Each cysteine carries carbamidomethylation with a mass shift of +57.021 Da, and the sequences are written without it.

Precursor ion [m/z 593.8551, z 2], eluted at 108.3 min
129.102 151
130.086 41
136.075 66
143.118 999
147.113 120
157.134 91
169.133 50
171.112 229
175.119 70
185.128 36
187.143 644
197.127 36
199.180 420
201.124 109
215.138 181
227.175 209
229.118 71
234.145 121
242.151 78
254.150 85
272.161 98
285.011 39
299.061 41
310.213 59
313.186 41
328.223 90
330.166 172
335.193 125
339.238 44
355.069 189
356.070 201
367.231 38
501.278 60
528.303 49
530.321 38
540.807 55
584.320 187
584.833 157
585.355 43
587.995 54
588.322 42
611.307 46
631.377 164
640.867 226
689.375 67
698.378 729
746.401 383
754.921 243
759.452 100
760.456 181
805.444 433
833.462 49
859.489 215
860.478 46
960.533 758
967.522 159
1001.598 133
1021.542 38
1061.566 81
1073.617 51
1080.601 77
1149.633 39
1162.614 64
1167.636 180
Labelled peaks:
ion	m/z
y1	175.12
y4	530.32
y5	631.38
y6	746.40
y7	859.49
y8	960.53
y9	1073.62
b2	227.18
b3	328.22
y9-H2O 2+	528.30
b3-H2O	310.21
a2	199.18
int TLD	330.17
Sequence: LLTLDTLLER [confident, 99%]
Modifications: none
Chemical formula: C53H95N13O17
Bonds covered: 7 of 9
Order not fixed by the main ion series: L7-E9

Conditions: Species of origin: Cricetulus griseus. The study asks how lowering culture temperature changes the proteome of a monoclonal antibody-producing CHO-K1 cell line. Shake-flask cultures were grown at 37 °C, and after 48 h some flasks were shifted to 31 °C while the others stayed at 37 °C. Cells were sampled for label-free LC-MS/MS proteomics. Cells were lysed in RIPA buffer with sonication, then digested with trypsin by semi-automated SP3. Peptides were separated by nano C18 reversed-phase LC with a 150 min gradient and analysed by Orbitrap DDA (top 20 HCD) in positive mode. Proteins were proteolysed with trypsin. Fragmentation: HCD; instrument: Orbitrap Eclipse.